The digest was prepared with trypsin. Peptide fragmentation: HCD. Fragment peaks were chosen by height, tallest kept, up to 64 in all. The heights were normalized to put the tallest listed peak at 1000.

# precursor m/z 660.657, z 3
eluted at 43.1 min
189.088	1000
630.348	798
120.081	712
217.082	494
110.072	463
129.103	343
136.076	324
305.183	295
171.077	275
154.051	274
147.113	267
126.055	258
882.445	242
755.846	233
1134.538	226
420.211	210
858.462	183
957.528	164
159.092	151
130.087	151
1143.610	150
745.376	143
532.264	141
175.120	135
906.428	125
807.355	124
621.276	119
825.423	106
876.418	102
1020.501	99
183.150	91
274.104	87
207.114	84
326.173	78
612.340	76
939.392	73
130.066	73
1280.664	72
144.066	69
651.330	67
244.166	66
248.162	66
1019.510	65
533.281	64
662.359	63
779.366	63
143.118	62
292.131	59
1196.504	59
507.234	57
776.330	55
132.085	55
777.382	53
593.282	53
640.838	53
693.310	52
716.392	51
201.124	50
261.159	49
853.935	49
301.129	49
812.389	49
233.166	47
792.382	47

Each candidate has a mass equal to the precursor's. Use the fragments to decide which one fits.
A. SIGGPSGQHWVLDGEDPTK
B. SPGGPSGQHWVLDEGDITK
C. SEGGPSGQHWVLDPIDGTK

Option C.

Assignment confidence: 90%
Matched peaks: {"110.072": "imm H", "129.103": "y1-H2O", "130.087": "y1-NH3", "147.113": "y1", "159.092": "imm W", "189.088": "a2", "217.082": "b2", "248.162": "y2", "274.104": "b3", "305.183": "y3", "326.173": "internal LDP", "420.211": "y4", "507.234": "internal PSGQH", "612.340": "y6-H2O", "630.348": "y6", "640.838": "y11²⁺", "693.310": "internal PSGQHW", "745.376": "y7", "825.423": "y15²⁺", "853.935": "y16²⁺", "858.462": "y8", "882.445": "y17²⁺", "957.528": "y9", "1143.610": "y10", "1280.664": "y11"}